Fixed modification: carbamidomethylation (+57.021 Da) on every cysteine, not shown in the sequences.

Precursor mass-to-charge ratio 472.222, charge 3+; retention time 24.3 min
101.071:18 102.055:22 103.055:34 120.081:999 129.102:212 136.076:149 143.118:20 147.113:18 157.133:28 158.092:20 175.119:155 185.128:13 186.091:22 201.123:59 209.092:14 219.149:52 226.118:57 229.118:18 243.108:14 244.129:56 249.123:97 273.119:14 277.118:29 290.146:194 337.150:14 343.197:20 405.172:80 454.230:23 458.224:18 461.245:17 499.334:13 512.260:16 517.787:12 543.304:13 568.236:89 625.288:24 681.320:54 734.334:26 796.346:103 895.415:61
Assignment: FEDKVDLYDDR
Certainty: 99%
Monoisotopic mass: 1413.6412 Da; Matched intensity: 79%; Cleavages seen: 9 of 10; Protein match: Methyl-coenzyme M reductase I subunit beta (mcrB, O27236); Residues: 4-14; Protein's organism: Methanothermobacter thermautotrophicus; Observed mass: 1413.644 Da
Explained peaks: [(175.119, "y1"), (290.146, "y2"), (405.172, "y3"), (568.236, "y4"), (681.320, "y5"), (796.346, "y6"), (895.415, "y7"), (512.260, "y8++"), (277.118, "b2"), (734.334, "b6"), (158.092, "y1-NH3"), (273.119, "y2-NH3"), (625.288, "y10-H2O++"), (249.123, "a2"), (201.123, "internal DL-CO"), (229.118, "internal DL"), (244.129, "internal DK"), (343.197, "internal DKV"), (458.224, "internal DKVD"), (102.055, "immonium E"), (120.081, "immonium F"), (136.076, "immonium Y")]

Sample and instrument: Digestion protease: trypsin. Instrument and fragmentation method: Q Exactive, HCD.